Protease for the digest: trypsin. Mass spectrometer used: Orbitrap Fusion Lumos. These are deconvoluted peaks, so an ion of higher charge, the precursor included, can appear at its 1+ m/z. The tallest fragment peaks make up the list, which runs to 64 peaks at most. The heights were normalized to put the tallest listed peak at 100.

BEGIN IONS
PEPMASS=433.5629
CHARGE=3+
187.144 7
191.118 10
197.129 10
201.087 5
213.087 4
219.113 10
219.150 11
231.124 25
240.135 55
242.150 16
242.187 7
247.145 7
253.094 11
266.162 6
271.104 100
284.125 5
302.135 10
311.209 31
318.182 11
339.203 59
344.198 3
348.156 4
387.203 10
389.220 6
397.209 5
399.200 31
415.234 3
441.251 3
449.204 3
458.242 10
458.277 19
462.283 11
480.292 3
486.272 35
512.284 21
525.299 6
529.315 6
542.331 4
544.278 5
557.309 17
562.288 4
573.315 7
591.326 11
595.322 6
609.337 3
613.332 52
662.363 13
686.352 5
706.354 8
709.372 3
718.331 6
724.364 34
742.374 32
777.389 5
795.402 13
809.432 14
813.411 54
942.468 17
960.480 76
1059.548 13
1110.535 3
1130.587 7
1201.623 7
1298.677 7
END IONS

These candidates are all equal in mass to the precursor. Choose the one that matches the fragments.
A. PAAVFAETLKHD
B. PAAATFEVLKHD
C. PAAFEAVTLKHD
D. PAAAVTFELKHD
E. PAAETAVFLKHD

Chosen: A (PAAVFAETLKHD). For the b and y ions, the match counts are 15 for A, 7 for B, 10 for C, 7 for D and 8 for E.

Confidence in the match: 0.99
Labelled peaks:
m/z 271.104: y2
m/z 399.200: y3
m/z 512.284: y4
m/z 613.332: y5
m/z 742.374: y6
m/z 813.411: y7
m/z 960.480: y8
m/z 1059.548: y9
m/z 1130.587: y10
m/z 1201.623: y11
m/z 240.135: b3
m/z 339.203: b4
m/z 486.272: b5
m/z 557.309: b6
m/z 686.352: b7
m/z 253.094: y2-H2O
m/z 595.322: y5-H2O
m/z 724.364: y6-H2O
m/z 795.402: y7-H2O
m/z 942.468: y8-H2O
m/z 311.209: a4
m/z 458.277: a5
m/z 529.315: a6
m/z 1298.677: parent
m/z 191.118: int(FA-CO)
m/z 201.087: int(AE)
m/z 219.113: int(FA)
m/z 219.150: int(VF-CO)
m/z 242.150: int(AAV)
m/z 242.187: int(LK)
m/z 247.145: int(VF)
m/z 266.162: int(KH)
m/z 284.125: int(AET-H2O)
m/z 302.135: int(AET)
m/z 318.182: int(AVF)
m/z 348.156: int(FAE)
m/z 389.220: int(AAVF)
m/z 449.204: int(FAET)
m/z 480.292: int(TLKH)